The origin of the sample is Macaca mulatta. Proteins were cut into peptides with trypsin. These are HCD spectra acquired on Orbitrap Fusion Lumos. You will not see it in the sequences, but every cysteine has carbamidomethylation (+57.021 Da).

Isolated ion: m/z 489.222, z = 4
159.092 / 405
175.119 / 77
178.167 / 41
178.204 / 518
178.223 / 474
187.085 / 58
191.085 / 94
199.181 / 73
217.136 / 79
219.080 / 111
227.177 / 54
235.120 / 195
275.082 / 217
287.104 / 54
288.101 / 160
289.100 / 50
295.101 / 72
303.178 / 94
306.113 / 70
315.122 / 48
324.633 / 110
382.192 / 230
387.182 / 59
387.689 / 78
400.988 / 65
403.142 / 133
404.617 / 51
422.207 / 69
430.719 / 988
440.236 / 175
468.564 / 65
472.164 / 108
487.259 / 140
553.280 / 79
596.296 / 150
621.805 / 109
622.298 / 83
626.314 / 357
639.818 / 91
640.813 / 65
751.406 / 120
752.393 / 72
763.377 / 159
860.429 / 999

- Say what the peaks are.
  y_1 +R	175.119
y_2 +Q	303.178
y_3 +H	440.236
y_4 +W	626.314
y_5 +H	763.377
y_5^2	382.192
y_6 +P	860.429
y_6^2	430.719
y_7^2 +I	487.259
y_9^2 +SM	596.296
y_10^2 +S	639.818
b_2 +NC	275.082
b_3 +Q	403.142
y_6-NH3^2	422.207
b_4-H2O	472.164
int. SM-CO	191.085
int. SM	219.080
int. PH	235.120
int. SSM-H2O	288.101
int. CQ	289.100
int. SSM	306.113
imm W	159.092

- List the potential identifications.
  NCQSWSSMIPHWHQR 99%